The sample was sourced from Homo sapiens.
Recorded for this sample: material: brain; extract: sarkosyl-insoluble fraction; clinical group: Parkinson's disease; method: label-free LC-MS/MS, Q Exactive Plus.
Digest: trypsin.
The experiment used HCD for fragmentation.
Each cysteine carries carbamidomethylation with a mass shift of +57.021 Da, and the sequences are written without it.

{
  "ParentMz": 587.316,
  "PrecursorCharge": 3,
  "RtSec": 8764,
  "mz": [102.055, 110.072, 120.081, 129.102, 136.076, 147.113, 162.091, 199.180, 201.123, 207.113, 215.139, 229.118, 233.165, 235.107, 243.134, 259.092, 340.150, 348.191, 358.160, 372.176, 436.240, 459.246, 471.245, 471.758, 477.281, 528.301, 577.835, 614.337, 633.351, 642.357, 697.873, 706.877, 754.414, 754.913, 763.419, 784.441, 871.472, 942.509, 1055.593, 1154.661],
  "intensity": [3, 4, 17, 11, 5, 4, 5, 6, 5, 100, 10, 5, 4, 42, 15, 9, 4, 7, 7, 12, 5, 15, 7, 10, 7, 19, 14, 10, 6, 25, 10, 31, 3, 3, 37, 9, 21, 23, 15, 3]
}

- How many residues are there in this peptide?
  The peptide has 16 residues.

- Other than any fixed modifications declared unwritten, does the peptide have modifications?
  No, there is none to report.

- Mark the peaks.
  y1+ +K 147.113
y4+ +SRS 477.281
y5+ +H 614.337
y7+ +GL 784.441
y8+ +S 871.472
y8++ 436.240
y9+ +A 942.509
y9++ 471.758
y10+ +L 1055.593
y10++ 528.301
y11+ +V 1154.661
y11++ 577.835
y12++ +E 642.357
y13++ +E 706.877
y14++ +L 763.419
b2+ +SF 235.107
b3+ +L 348.191
y1-H2O+ 129.102
y12-H2O++ 633.351
y13-H2O++ 697.873
y14-H2O++ 754.414
y14-NH3++ 754.913
a2+ 207.113
int(EV-CO) 201.123
int(LE-CO) 215.139
int(EV) 229.118
int(LE) 243.134
int(EE) 259.092
int(EEV-H2O) 340.150
int(EEV) 358.160
int(LEE) 372.176
int(LEEV) 471.245
immonium E 102.055
immonium H 110.072
immonium F 120.081

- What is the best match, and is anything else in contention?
  SFLEEVLASGLHSRSK, probability 0.99

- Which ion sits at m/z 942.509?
  The ion observed at m/z 942.509 is y9+. It represents the last 9 residues (ASGLHSRSK), charge 1+.

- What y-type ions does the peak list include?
  y1, y4, y5, y7, y8, y9, y10, y11, y12, y13 and y14.

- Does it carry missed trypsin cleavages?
  1, namely after R14.

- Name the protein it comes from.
  Vacuolar protein sorting-associated protein 45 (VPS45, Q9NRW7), residues 542 to 557.